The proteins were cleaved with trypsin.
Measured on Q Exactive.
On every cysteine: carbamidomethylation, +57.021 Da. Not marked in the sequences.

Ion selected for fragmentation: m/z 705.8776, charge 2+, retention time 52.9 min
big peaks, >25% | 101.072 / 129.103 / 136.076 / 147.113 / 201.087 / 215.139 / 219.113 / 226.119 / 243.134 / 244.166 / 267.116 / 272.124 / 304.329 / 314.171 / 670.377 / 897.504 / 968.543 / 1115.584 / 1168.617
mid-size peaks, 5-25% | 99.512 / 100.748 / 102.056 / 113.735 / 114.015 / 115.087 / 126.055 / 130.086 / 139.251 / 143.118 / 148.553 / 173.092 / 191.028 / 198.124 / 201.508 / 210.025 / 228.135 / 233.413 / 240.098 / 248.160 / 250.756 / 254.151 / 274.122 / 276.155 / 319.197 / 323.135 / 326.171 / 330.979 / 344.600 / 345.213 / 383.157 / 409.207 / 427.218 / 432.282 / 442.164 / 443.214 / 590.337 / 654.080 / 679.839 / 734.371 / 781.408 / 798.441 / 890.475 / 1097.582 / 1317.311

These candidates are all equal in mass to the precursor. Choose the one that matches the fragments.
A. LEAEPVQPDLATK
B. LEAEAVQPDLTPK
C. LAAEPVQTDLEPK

It is B, LEAEAVQPDLTPK. Looking at matched b and y ions, we get 10 for A, 12 for B and 2 for C.

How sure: secure, 99%
Peak identities:
147.11	y1 +K
244.17	y2 +P
345.21	y3 +T
670.38	y6 +PDL
798.44	y7 +Q
897.50	y8 +V
968.54	y9 +A
1097.58	y10 +E
1168.62	y11 +A
243.13	b2 +LE
314.17	b3 +A
443.21	b4 +E
129.10	y1-H2O
130.09	y1-NH3
781.41	y7-NH3
215.14	a2
272.12	AEA internal
326.17	PDL internal
427.22	PDLT internal
101.07	immonium Q
102.06	immonium E